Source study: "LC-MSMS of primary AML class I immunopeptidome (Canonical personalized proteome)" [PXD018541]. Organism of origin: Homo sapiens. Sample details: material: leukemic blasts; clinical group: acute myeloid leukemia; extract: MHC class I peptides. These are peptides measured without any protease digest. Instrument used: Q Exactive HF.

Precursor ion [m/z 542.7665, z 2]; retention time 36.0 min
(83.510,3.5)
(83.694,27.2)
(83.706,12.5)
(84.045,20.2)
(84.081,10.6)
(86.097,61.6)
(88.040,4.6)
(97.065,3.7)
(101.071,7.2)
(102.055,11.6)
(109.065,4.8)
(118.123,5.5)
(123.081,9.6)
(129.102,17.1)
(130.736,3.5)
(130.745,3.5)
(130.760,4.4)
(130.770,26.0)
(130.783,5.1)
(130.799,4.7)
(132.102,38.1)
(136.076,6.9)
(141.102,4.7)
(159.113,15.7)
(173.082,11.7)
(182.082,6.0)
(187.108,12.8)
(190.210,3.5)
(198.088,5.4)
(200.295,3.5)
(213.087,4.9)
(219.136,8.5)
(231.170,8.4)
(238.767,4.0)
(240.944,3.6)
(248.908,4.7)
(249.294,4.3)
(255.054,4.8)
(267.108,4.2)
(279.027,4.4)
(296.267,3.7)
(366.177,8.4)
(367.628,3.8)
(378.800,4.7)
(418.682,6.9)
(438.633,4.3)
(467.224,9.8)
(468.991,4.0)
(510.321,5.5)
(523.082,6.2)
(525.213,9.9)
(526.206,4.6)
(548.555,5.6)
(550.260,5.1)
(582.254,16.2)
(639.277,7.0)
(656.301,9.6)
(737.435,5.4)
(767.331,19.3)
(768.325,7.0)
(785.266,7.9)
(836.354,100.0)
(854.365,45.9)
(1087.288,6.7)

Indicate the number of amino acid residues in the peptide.
The peptide has 10 residues.

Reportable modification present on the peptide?
Nope.

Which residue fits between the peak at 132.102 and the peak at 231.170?
A difference of 99.068 is observed; it matches valine (V), residue mass 99.068.

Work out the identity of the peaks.
y(1) +L at 132.102 | y(2) +V at 231.170 | b(3) +VEH at 366.177 | b(4) +T at 467.224 | b(5) +D at 582.254 | b(6) +G at 639.277 | b(7) +Q at 767.331 | b(8) +S at 854.365 | b(8)-H2O at 836.354 | b(8)-H2O++ at 418.682 | int. SV-CO at 159.113 | int. SV at 187.108 | int. EH at 267.108 | imm(E-H2O) at 84.045 | imm(L/I) at 86.097 | imm(D) at 88.040 | imm(Q) at 101.071 | imm(E) at 102.055

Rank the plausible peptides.
VEHTDGQSVL
Match confidence: secure
Also possible: n/a

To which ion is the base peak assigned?
Assignment for m/z 836.354: b(8)-H2O, i.e. the first 8 residues (VEHTDGQS), charge 1+ after loss of water.